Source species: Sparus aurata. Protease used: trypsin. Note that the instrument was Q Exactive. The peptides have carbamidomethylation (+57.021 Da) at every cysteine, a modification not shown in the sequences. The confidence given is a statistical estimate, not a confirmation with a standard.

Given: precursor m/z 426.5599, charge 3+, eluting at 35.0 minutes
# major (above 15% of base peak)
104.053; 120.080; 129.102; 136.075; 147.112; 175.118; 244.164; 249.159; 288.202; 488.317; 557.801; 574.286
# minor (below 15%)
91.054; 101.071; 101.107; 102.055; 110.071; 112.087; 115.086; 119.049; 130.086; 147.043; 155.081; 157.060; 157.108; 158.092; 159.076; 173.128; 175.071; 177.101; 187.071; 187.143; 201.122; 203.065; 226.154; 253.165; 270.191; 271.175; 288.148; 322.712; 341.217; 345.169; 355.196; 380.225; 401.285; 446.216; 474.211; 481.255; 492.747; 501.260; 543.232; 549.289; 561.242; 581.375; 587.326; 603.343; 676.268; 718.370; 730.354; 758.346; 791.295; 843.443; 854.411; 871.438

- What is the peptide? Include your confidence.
  1. YIRPGNGFEPK (99%)

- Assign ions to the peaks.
  101.107: immonium K, 102.055: immonium E, 112.087: immonium R-NH3, 120.080: immonium F, 129.102: y1-H2O, 130.086: y1-NH3, 136.075: immonium Y, 147.112: y1, 155.081: internal-PG, 226.154: y2-H2O, 244.164: y2, 249.159: a2, 270.191: internal-IR, 355.196: y3-H2O, 492.747: y9-NH3^2+, 501.260: y9^2+, 549.289: y10-NH3^2+, 557.801: y10^2+, 587.326: b5, 730.354: y7-H2O
Apparently also in the isolation window: RMGESDDSILR/3 at m/z 426.88, with 175.118: y1, 288.148: b2, 288.202: y2, 345.169: b3, 401.285: y3, 474.211: b4, 488.317: y4, 561.242: b5, 603.343: y5, 676.268: b6, 718.370: y6, 791.295: b7